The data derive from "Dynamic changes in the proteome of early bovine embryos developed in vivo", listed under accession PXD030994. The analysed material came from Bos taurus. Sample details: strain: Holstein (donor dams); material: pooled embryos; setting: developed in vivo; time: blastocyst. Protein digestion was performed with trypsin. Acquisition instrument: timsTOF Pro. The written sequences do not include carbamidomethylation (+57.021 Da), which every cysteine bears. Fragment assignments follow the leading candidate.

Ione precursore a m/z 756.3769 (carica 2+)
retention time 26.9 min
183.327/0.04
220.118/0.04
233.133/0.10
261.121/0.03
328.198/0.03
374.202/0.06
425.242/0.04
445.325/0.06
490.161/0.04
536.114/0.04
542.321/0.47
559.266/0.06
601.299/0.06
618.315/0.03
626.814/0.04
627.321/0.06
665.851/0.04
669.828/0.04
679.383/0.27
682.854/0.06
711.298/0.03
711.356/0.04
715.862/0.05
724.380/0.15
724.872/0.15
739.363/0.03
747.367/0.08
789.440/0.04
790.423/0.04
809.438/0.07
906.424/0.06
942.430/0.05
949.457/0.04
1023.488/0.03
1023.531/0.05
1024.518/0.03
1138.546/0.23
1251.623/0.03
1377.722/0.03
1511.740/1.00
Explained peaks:
  542.32 y5
  679.38 y6 +H
  1023.53 y9 +SEQ
  1138.55 y10 +D
  1251.62 y11 +L
  682.85 y12²⁺ +L
  261.12 b2 +M(ox)L
  374.20 b3 +L
  790.42 y7-NH3
  906.42 b8-CH4SO
  233.13 a2
  724.38 prec-CH4SO²⁺
  747.37 prec-H2O²⁺
  1511.74 prec
Rank 1: M(ox)LLDSEQHPGQLK (99%)
PTMs: oxidation on M1
Formula: C64H106N18O22S
Share of listed intensity explained: 69%
Cleavages seen: 6 of 12
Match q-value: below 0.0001
Measured neutral mass: 1510.739 Da
Stretches of unproven order: S5-Q7, P9-K13